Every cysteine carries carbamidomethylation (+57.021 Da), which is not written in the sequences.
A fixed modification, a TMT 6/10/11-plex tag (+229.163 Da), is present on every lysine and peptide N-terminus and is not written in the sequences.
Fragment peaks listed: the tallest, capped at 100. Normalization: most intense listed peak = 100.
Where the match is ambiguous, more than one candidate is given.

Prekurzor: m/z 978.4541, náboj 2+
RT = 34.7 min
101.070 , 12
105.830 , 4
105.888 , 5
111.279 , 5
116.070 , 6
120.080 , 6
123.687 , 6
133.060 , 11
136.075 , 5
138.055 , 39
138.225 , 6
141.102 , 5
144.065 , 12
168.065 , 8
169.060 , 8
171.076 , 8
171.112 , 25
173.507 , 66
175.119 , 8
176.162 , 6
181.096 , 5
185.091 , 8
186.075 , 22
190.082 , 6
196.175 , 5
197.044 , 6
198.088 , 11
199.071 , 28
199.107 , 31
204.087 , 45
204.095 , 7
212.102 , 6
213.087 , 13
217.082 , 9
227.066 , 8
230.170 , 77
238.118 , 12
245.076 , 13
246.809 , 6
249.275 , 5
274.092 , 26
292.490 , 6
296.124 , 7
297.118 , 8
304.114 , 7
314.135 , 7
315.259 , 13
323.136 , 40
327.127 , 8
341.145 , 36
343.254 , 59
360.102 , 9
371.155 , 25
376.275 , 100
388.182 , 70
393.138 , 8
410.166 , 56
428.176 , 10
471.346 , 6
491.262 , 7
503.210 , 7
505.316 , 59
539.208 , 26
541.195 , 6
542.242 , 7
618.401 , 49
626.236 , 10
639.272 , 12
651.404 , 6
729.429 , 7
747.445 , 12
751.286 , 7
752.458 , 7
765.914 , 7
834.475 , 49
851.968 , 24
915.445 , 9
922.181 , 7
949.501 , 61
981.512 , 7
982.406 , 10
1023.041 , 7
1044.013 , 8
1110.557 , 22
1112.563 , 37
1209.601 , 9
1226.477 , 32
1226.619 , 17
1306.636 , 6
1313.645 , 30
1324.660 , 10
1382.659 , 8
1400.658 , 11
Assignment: LPPNTNDEVDEDPTGN, probability 90%
Mods: only the fixed ones; Elemental formula: C78[13C]4H127N20[15N]O34; Theoretical neutral mass: 1954.8959 Da; Precursor mass error: -1.1 ppm; From protein: Splicing factor 3B subunit 3 (SF3B3, Q15393); Protein positions: 1058-1073; Species: Homo sapiens; Precursor neutral mass: 1954.894 Da; Order not shown by the fragments: P2-N4, N6-D7, V9-D10, P13-T14
Assignments: y1 (133.060), y2 (190.082), y4 (388.182), y5 (503.210), b1 (343.254), b4 (651.404), b5 (752.458), b7 (981.512), b8 (1110.557), b10 (1324.660), y4-NH3 (371.155), b10-H2O (1306.636), a1 (315.259), tag ion (230.170)

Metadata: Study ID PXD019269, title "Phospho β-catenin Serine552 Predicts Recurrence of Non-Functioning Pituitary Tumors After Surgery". The biological material was derived from Homo sapiens. SDS lysis of frozen tumour tissue, pooling per subgroup, trypsin digestion, TMT 4-plex labelling, basic pH RP fractionation into 12 fractions, TiO2 phosphopeptide enrichment; nanoLC-MS/MS on Orbitrap Fusion/Velos, HCD, data-dependent. Experimental condition: material: pituitary tumour tissue; clinical group: non-functioning pituitary tumour; extract: TiO2 phosphopeptide enrichment; tmt channels: non-invasive/non-recurrent (126), invasive (127, 129), recurrent (130); fraction: bRPLC fraction 10. Proteolysis was carried out with trypsin. Precursors were fragmented using HCD.